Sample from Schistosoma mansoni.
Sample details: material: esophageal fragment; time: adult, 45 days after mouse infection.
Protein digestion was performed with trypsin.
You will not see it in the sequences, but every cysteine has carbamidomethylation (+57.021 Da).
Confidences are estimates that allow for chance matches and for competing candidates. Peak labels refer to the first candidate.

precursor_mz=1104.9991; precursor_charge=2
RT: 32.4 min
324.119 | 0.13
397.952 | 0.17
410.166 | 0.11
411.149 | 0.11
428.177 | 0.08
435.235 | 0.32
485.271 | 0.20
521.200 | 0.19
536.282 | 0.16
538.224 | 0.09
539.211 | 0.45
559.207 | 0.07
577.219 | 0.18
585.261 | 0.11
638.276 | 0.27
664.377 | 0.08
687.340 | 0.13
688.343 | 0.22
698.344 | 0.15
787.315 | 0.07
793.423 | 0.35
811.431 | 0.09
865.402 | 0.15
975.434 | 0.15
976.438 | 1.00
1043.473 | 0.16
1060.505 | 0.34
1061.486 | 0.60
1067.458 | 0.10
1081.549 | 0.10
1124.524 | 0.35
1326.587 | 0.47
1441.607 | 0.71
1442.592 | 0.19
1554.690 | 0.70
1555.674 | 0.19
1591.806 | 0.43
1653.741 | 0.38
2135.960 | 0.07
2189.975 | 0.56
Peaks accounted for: y3 +PYR = 435.235, y4 +T = 536.282, y5 +K = 664.377, y6 +E = 793.423, y9 +SED = 1124.524, y11 +SD = 1326.587, y12 +D = 1441.607, y13 +I = 1554.690, b4 = 428.177, b3-NH3 = 324.119, b4-H2O = 410.166, b4-NH3 = 411.149, b5-H2O = 538.224, b5-NH3 = 539.211, b6-NH3 = 638.276, b8-H2O = 865.402, b10-H2O = 1067.458
Best candidate: QPDSQVIDSDSEDEKTPYR
Confidence: 99%
Next best: none in contention
Monoisotopic mass: 2207.9818 Da | Mass error: +0.8 ppm | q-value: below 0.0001